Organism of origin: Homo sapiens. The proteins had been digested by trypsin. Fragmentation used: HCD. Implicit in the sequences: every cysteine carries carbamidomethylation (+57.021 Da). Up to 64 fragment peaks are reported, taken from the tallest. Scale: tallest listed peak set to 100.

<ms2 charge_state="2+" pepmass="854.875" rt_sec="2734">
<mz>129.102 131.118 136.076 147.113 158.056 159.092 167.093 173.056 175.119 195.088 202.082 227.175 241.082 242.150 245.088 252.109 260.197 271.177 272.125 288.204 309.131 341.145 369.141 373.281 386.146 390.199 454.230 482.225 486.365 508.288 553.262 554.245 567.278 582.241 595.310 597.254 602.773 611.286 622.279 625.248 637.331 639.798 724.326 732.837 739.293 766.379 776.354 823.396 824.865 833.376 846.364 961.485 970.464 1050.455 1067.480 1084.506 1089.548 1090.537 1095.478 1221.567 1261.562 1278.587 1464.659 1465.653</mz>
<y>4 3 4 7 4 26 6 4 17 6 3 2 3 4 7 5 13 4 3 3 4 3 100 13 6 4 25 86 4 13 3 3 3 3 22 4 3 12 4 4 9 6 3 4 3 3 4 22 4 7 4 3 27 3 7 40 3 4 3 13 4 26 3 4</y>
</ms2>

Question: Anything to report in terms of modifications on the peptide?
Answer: Yes, the following: carbamylation on the N-terminus.

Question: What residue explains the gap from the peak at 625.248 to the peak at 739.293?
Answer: The step is 114.045; asparagine (N) has residue mass 114.043 and matches it.

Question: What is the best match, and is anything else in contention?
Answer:
- [Carbamyl]-NSWGHNFGEEGYIR: very high

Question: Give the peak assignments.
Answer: 175.12 (y1), 288.20 (y2), 508.29 (y4), 637.33 (y5), 766.38 (y6), 823.40 (y7), 970.46 (y8), 1084.51 (y9), 1221.57 (y10), 611.29 (y10(2+)), 1278.59 (y11), 639.80 (y11(2+)), 1464.66 (y12), 732.84 (y12(2+)), 776.35 (y13(2+)), 158.06 (b1), 245.09 (b2), 625.25 (b5), 739.29 (b6), 271.18 (y2-NH3), 1067.48 (y9-NH3), 602.77 (y10-NH3(2+)), 1261.56 (y11-NH3), 724.33 (y12-NH3(2+)), 597.25 (a5), 846.36 (precursor-NH3(2+)), 167.09 (int. GH-CO), 195.09 (int. GH), 252.11 (int. HN), 309.13 (int. GHN), 136.08 (imm Y), 159.09 (imm W), 1465.65 (y12 iso1)

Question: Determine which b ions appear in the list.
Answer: b1, b2, b5 and b6.

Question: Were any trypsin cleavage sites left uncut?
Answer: There are none.

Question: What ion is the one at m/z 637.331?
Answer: The peak at m/z 637.331 is the ion y5, which here means the last 5 residues (EGYIR), charge 1+.

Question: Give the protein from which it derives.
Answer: Cathepsin S (CTSS, P25774), residues 298 to 311.